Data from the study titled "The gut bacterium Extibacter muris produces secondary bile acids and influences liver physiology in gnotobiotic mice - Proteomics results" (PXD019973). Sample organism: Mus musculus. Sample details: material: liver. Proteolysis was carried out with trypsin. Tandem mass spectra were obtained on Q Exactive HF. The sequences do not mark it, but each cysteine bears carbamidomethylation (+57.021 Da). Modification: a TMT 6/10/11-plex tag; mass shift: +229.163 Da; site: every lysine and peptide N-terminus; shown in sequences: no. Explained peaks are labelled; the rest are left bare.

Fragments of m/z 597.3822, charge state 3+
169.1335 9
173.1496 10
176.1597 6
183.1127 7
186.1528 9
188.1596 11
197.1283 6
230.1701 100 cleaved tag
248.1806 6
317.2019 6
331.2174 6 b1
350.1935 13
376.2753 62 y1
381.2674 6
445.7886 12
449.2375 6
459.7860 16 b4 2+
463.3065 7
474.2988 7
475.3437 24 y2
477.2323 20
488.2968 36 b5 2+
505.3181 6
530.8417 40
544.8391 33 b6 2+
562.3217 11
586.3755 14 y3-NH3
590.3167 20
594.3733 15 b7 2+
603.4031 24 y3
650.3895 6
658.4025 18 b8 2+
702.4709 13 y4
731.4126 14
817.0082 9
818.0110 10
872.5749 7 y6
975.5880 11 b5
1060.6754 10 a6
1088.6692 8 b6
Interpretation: TKTEGLVQVK
Confidence: very strong, 99%
Modifications: only the fixed ones
Elemental formula: C72[13C]12H147N16[15N]3O22
Bond coverage: 7 of 9
Protein: Complement factor I (Cfi, Q61129)
Position in protein: 124-133
Species: Mus musculus
Neutral mass: 1789.125 Da